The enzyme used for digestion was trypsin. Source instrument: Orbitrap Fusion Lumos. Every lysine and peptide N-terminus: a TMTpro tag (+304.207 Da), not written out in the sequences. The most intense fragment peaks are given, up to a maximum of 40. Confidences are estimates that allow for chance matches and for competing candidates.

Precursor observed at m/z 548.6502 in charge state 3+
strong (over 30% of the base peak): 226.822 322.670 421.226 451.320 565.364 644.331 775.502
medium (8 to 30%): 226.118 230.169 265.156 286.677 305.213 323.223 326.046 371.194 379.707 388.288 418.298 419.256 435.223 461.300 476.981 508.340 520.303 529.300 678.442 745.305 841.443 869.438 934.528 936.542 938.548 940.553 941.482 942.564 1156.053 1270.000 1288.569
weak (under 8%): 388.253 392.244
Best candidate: SHDPQPLGGK (0.99)
Modifications: only the fixed ones; Explained intensity: 54%; Backbone bonds with an ion: 9 of 9; Measured neutral mass: 1642.929 Da; Stretches of unproven order: none
Peaks accounted for: b3 (644.331), y3 (565.364), b3²⁺ (322.670), y5 (775.502), y1 (451.320), b5²⁺ (435.223), y4 (678.442), cleaved tag (305.213), y2 (508.340), b4²⁺ (371.194), b5 (869.438), b2²⁺ (265.156), b2 (529.300), PQ internal (226.118), a5 (841.443), b1 (392.244), y5²⁺ (388.253)